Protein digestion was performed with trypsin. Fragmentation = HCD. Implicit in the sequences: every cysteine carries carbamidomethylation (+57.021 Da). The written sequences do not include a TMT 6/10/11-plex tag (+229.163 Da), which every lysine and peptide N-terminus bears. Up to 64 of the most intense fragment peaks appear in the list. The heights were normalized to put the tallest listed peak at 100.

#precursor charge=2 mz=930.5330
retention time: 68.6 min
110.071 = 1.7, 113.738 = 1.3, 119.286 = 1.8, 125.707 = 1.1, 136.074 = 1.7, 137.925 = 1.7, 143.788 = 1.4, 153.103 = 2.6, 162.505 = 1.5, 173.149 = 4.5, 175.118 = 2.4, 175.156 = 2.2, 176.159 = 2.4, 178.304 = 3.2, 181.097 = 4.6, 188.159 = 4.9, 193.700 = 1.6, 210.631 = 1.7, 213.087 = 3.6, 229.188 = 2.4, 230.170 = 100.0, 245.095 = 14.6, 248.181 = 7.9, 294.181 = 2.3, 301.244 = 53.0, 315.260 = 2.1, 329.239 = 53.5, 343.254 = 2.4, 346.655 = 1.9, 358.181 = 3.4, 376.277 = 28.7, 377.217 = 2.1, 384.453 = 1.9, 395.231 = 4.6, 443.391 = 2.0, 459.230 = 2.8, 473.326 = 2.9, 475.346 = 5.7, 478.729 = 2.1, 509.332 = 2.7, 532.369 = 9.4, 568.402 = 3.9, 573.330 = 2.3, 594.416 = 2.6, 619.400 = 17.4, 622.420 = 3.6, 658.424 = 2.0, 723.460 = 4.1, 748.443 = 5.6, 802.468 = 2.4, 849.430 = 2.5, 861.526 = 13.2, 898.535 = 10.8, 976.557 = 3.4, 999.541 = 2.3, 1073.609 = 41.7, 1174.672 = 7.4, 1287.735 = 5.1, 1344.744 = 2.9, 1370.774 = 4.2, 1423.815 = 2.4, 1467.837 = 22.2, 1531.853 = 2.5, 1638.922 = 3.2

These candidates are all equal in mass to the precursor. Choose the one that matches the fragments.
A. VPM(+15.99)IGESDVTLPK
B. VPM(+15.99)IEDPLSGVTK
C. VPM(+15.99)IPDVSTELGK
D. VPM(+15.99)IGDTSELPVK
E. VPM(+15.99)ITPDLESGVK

Answer: E
Number of matched b and y ions: 7 for A, 6 for B, 6 for C, 7 for D and 12 for E.

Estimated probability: 99%
Assigned peaks: 230.170 (cleaved tag) | 329.239 (b1) | 301.244 (a1) | 1073.609 (y8) | 376.277 (y1) | 1467.837 (y12-CH4SO) | 619.400 (y4) | 245.095 (internal-PM(+15.99)) | 861.526 (y6) | 898.535 (precursor-CH4SO++) | 532.369 (y3) | 475.346 (y2) | 748.443 (y5) | 1287.735 (y10) | 1370.774 (y11-CH4SO) | 723.460 (b5-CH4SO) | 213.087 (internal-PD) | 976.557 (y7) | 358.181 (internal-PM(+15.99)I) | 459.230 (internal-PM(+15.99)IT) | 509.332 (b3-CH4SO) | 999.541 (b7) | 573.330 (b3)